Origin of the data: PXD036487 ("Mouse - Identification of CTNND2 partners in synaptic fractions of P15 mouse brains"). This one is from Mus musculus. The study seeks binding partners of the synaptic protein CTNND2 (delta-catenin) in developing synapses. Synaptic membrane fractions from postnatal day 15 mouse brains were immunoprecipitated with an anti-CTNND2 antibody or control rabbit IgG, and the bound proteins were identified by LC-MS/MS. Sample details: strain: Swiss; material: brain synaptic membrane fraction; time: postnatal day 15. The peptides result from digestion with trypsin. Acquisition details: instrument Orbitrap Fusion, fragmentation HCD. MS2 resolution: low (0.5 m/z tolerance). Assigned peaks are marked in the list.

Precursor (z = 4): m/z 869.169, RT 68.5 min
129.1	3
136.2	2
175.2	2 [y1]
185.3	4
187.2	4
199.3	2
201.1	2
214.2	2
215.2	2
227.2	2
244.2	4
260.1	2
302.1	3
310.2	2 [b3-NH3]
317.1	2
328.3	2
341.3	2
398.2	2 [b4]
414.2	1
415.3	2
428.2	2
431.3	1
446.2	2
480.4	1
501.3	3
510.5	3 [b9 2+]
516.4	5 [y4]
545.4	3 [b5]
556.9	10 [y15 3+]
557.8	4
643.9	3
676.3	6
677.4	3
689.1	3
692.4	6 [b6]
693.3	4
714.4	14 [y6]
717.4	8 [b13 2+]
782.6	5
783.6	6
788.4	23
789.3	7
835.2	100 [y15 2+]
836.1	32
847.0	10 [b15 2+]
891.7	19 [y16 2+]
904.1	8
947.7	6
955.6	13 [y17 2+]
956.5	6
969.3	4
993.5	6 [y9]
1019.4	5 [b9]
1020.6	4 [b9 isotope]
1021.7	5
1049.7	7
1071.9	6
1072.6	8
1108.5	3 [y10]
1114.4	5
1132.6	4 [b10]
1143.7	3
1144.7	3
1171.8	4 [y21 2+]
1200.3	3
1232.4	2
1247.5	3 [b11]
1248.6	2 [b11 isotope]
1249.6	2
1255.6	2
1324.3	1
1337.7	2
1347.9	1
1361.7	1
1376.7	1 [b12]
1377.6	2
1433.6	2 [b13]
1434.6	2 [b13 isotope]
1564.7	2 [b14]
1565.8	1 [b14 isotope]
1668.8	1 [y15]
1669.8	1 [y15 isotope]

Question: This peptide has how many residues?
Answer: Peptide length = 31 residues.

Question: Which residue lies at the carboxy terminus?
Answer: Arginine [R].

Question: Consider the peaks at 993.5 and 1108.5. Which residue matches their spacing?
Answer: The residue mass of aspartate (D) is 115.0, which matches the gap of 115.0.

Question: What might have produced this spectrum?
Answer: VRAAM[Oxidation]FPETLDEGMQIPSTQFDAAHPTNVQR [very strong, 99%]

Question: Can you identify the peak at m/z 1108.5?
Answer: Peak m/z 1108.5 -> y10: the last 10 residues (DAAHPTNVQR), charge 1+.

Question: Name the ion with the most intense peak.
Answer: m/z 835.2 is assigned as y15 2+, that is, the last 15 residues (PSTQFDAAHPTNVQR), charge 2+.

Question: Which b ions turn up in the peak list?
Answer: b4, b5, b6, b9, b10, b11, b12, b13, b14 and b15.